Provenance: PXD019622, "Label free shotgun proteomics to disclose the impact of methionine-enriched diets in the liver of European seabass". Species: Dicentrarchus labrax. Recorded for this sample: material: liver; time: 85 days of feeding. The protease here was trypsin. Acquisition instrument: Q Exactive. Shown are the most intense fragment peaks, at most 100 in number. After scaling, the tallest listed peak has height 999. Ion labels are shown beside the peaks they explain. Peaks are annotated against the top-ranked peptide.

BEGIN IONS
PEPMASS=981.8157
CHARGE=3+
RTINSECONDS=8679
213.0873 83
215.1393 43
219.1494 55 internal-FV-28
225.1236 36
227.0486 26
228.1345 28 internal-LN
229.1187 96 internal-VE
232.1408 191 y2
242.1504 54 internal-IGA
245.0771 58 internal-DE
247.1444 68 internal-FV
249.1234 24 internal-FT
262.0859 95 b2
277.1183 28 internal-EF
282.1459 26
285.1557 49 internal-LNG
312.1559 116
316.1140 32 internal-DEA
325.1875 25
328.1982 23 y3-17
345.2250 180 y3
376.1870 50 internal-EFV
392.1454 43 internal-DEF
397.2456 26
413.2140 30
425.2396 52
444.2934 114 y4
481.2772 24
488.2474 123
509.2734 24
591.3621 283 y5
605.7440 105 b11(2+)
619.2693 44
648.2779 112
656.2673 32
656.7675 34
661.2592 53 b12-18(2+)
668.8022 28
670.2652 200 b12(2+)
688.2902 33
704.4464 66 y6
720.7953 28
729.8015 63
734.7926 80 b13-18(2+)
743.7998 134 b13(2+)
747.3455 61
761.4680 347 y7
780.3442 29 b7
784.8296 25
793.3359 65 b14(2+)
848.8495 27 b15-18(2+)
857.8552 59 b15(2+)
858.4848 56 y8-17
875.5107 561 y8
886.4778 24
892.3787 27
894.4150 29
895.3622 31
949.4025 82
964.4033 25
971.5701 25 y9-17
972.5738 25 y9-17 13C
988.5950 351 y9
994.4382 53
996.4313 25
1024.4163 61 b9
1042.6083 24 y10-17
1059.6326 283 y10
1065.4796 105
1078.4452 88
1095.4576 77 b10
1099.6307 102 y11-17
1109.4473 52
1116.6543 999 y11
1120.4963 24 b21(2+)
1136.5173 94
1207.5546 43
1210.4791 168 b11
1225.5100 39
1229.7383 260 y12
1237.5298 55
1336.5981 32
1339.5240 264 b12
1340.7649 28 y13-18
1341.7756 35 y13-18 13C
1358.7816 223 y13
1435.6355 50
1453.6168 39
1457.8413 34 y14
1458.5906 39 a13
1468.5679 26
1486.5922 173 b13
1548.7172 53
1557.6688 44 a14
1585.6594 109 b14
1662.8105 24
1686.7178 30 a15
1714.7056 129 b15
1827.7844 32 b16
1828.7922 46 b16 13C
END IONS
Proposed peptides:
  TC(+57.02)GGFTRDEADEFVEIGALNGIFVLGR: 99%
Precursor error: +0.7 ppm | Measured neutral mass: 2942.425 Da